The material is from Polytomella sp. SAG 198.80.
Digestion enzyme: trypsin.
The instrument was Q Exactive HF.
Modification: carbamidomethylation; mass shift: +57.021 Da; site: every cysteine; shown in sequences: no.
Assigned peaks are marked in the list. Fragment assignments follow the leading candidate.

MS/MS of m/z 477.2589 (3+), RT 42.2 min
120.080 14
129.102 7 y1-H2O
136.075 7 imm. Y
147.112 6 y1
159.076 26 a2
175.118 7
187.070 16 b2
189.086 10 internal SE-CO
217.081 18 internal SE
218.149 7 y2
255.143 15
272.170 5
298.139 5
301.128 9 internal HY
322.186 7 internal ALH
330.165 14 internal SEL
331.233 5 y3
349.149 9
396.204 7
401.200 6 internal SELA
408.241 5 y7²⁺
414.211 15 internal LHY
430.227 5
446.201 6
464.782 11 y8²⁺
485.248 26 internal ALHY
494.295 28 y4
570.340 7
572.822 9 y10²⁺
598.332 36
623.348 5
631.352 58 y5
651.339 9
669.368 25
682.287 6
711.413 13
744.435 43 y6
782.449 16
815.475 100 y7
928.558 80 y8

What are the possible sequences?
DAVSELALHYLAK
Conf.: 0.99

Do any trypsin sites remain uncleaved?
Zero missed sites.

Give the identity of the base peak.
m/z 815.475 = y7; the last 7 residues (ALHYLAK), charge 1+.